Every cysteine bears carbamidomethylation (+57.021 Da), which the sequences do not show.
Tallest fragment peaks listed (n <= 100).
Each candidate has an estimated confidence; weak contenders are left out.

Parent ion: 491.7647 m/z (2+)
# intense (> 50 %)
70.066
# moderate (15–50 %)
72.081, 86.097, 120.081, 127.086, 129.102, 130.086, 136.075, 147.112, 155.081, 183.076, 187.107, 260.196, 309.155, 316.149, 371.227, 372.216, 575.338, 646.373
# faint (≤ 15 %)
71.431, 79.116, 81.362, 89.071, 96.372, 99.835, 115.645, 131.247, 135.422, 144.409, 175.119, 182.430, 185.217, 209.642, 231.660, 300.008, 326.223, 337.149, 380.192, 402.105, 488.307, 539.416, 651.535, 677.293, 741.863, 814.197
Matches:
1. [Gln->pyro-Glu]-QAGPASVELK - 99%
PTMs: cyclisation to pyroglutamate on the N-terminus; Chemical formula: C43H71N11O15; Cleavages seen: 7 of 9; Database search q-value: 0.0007; Source protein: Protein disulfide-isomerase (PDIA3, A0A671XUZ4); Neutral mass: 981.515 Da; Residues the ladder does not order: Q1-A2, V7-E8
Fragment annotation:
ion	m/z
P immonium	70.066
V immonium	72.081
L/I immonium	86.097
y1-H2O	129.102
y1-NH3	130.086
y1	147.112
a2	155.081
b2	183.076
internal SV	187.107
y2	260.196
a4	309.155
internal SVE	316.149
b4	337.149
y3-H2O	371.227
y7++	372.216
y4	488.307
y5	575.338
y6	646.373

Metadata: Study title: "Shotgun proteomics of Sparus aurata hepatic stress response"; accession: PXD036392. The sample analysed here came from Sparus aurata. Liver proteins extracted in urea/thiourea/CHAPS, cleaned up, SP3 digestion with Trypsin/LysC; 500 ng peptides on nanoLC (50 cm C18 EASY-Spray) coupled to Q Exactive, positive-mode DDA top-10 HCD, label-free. Sample conditions: material: liver; trial: net handling; time: 45 days. Proteins were proteolysed with trypsin. Measurements were performed with Q Exactive as the instrument.